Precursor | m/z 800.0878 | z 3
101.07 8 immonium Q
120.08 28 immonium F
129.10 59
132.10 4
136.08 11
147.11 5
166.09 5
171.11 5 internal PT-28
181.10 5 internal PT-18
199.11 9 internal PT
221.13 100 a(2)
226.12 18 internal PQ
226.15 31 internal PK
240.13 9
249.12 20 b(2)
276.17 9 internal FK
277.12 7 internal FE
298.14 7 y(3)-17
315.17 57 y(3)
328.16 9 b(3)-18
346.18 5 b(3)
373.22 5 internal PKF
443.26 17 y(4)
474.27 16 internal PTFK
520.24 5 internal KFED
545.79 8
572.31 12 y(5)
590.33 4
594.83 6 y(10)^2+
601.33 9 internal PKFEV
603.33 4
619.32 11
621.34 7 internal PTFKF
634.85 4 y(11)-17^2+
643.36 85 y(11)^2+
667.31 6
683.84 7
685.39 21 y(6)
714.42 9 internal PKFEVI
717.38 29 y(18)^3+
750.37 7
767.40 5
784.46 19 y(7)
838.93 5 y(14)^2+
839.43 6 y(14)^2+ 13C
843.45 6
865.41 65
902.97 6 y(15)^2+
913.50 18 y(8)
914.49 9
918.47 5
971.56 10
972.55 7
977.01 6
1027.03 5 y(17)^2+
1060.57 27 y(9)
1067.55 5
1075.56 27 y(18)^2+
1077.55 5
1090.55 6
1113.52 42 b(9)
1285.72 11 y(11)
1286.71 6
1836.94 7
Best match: TFPTFKFEDPKFEVIEKPQA - very high, 99%
Formula: C115H168N24O32 | Theoretical neutral mass: 2397.2256 Da | Error: +6.6 ppm | Matched intensity: 72% | Bond coverage: 13 of 19 | Source protein: ATP synthase peripheral stalk subunit F6, mitochondrial (ATP5PF, P18859) | Protein positions: 89-108 | Organism: Homo sapiens | Observed mass: 2397.242 Da | Stretches of unproven order: T1-F2, T4-F5, F7-D9, P18-A20

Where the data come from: The sample under study is from Homo sapiens. The sample: strain: SUP-B15; material: cells; extract: HLA class I bound peptides (immunoprecipitation); method: Q Exactive. Fragmentation | HCD.